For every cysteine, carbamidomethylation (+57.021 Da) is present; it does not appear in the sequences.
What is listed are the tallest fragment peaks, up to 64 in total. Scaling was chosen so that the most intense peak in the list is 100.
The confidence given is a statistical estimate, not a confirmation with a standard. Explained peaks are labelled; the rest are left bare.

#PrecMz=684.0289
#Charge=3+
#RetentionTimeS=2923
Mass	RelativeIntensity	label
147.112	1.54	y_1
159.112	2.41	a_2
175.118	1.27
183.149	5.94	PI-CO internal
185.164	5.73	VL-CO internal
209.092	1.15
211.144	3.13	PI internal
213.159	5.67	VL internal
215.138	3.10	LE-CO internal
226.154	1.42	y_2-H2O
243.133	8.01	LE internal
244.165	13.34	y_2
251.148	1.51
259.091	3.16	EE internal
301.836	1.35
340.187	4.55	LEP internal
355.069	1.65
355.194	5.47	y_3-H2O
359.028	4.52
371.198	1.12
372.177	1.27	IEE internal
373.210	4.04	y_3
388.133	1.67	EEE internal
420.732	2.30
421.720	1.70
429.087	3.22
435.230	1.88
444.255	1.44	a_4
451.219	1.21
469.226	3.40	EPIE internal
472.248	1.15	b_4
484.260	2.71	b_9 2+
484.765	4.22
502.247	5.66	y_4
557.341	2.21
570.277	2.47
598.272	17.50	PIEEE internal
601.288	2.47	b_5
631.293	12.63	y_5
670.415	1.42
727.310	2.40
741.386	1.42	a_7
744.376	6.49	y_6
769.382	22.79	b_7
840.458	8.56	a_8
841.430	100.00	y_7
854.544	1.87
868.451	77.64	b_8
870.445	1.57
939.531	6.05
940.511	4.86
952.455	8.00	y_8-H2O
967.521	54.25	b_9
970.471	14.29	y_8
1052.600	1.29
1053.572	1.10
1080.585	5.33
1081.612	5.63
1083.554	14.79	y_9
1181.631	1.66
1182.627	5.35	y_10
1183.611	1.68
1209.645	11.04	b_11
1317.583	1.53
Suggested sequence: SVEREPAVVLEPIEEEPK (prob. 0.99)
Mods: none
Calculated monoisotopic mass: 2049.0630 Da
Error: +0.9 ppm
Bond coverage: 13 of 17
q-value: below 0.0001
Taxon: Sordaria macrospora
Observed mass: 2049.065 Da
Peptide ends: one end was not made by the enzyme

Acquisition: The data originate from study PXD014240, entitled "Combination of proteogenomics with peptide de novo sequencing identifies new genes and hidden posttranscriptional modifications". The sample comes from Sordaria macrospora. Experimental condition: strain: R19027 (wild type); genotype: wild type; genome: PRJNA391581; material: mycelium; time: 7 days; medium: BMM liquid medium; method: trypsin digestion, pH 8. Proteolytic enzyme: trypsin.